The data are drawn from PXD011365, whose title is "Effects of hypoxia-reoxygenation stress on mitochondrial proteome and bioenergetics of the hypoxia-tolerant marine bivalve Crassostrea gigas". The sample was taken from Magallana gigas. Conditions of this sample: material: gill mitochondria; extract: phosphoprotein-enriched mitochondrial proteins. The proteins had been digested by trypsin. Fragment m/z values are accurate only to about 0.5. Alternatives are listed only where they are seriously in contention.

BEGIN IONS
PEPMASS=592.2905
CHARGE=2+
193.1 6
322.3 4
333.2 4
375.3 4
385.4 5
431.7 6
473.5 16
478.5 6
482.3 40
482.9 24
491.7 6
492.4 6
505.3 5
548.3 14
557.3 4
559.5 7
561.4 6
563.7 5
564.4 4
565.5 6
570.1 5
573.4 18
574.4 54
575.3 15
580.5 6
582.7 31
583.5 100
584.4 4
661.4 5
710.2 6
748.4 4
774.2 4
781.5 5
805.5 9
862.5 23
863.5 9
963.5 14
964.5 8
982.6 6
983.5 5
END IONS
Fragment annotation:
- 385.4: y3
- 548.3: y4
- 661.4: y5
- 748.4: y6
- 805.5: y7
- 862.5: y8
- 431.7: y8 2+
- 963.5: y9
- 482.3: y9 2+
- 322.3: b3
- 473.5: y9-H2O 2+
- 505.3: b6-H2O
- 781.5: b8-H2O
- 193.1: a2
- 583.5: precursor-H2O 2+
- 863.5: y8 isotope
- 964.5: y9 isotope
ID: GYTGGSLYTHK (prob. 0.99)
PTMs: none; Bonds covered: 7 of 10; Observed mass: 1182.566 Da